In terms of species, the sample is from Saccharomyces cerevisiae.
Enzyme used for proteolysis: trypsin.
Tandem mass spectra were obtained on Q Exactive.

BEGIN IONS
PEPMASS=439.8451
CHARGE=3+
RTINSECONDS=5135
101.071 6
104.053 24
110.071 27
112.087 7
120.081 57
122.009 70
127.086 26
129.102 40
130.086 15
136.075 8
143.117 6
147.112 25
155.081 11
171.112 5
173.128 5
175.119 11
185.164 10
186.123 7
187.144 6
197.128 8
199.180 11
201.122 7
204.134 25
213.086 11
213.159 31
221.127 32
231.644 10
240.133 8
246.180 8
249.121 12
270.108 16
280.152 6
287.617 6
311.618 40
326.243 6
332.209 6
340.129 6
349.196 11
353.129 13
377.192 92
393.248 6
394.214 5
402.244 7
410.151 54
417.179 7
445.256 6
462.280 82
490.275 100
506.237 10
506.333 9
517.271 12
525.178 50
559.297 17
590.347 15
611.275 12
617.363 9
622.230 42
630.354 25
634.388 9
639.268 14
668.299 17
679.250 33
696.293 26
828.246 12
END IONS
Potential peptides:
* RYGIC(mmts)GPN(deam)GC(mmts)GK (confidence 99%)
Mods: methylthio (MMTS) blocking on C5, deamidation on N8 and methylthio (MMTS) blocking on C10; Elemental formula: C52H84N16O16S4; Mass error: +0.0 ppm; Matched intensity: 62%; Bonds covered: 9 of 11; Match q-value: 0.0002; Protein match: Elongation factor 3A (YEF3, P16521); Position in protein: 458-469; Species: Saccharomyces cerevisiae; Order not fixed by the main ion series: R1-G3
Peak assignments: imm(R-NH3) 112.09, internal-GP-CO 127.09, y1-H2O+ 129.10, y1-NH3+ 130.09, imm(Y) 136.08, internal-GI-CO 143.12, y1+ 147.11, internal-GP 155.08, internal-GI 171.11, y2-H2O+ 186.12, y2+ 204.13, internal-PN(deam) 213.09, internal-GPN(deam) 270.11, y6++ 311.62, y7++ 340.13, a3+ 349.20, y3+ 353.13, b3+ 377.19, y4+ 410.15, a4+ 462.28, b4+ 490.28, y5+ 525.18, a5+ 611.28, y6+ 622.23, b5+ 639.27, a6+ 668.30, y7+ 679.25, b6+ 696.29, y8+ 828.25